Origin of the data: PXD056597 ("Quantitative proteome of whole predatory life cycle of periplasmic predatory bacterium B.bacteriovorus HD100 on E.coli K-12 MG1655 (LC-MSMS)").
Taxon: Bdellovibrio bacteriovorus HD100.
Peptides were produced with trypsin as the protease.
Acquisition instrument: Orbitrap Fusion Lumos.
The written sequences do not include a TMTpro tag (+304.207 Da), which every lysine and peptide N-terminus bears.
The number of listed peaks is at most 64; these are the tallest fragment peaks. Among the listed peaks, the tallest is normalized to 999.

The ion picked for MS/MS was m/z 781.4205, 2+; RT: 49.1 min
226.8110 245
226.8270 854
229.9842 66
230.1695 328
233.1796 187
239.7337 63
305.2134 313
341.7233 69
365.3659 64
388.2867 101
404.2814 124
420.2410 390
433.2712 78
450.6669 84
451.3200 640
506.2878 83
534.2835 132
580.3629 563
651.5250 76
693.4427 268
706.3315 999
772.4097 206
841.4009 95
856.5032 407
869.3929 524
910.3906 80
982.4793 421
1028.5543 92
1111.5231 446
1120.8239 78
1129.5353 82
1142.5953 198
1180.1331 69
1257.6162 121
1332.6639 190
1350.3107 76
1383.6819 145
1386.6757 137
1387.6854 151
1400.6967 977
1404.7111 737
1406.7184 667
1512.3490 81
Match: DNGDYIEK
Confidence: very strong
Close rivals: n/a
Elemental formula: C56[13C]14H110N12[15N]4O23 | Calculated monoisotopic mass: 1560.8281 Da | Error: -1.0 ppm | Intensity explained: 49% | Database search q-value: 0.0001 | Source protein: D-ribose periplasmic binding protein (rbsB, Q6MLD7) | Location: 156-163 | Species: Bdellovibrio bacteriovorus | Neutral mass: 1560.826 Da
Interpreted peaks: 305.2134 -> intact tag, 420.2410 -> b1, 451.3200 -> y1, 506.2878 -> a2, 534.2835 -> b2, 580.3629 -> y2, 693.4427 -> y3, 706.3315 -> b4, 772.4097 -> p-H2O(2+), 841.4009 -> a5, 856.5032 -> y4, 869.3929 -> b5, 982.4793 -> b6, 1028.5543 -> y6, 1111.5231 -> b7, 1142.5953 -> y7